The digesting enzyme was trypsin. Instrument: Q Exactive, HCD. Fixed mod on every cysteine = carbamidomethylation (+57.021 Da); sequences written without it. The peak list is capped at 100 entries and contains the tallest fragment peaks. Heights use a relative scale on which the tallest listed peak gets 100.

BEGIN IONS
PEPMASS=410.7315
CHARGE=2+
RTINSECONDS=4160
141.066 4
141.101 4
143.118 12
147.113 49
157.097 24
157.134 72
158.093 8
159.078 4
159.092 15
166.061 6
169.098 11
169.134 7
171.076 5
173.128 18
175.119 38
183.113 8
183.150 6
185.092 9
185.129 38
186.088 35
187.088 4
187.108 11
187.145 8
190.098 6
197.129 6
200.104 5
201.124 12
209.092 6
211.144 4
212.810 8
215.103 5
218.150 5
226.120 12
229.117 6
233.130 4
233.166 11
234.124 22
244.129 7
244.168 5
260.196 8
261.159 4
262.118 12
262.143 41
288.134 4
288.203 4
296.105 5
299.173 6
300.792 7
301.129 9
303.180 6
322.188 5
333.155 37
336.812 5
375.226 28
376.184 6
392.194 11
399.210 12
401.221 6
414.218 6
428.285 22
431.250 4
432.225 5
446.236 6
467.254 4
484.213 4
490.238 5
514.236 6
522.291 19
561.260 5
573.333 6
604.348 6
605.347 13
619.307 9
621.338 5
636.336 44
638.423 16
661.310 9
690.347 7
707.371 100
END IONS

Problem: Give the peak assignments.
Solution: 147.113 = y1; 262.143 = y2; 375.226 = y3; 522.291 = y4; 636.336 = y5; 707.371 = y6; 185.129 = b2; 299.173 = b3; 446.236 = b4; 244.129 = y2-H2O; 619.307 = y5-NH3; 690.347 = y6-NH3; 157.134 = a2; 158.093 = int. AN-CO; 186.088 = int. AN; 201.124 = int. LD-CO; 229.117 = int. LD; 233.166 = int. FL-CO; 234.124 = int. NF-CO; 261.159 = int. FL; 262.118 = int. NF; 333.155 = int. ANF; 376.184 = int. FLD

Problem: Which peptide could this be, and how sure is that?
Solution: IANFLDK
Estimated probability: 99%

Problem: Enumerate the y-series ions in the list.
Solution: y1, y2, y3, y4, y5 and y6.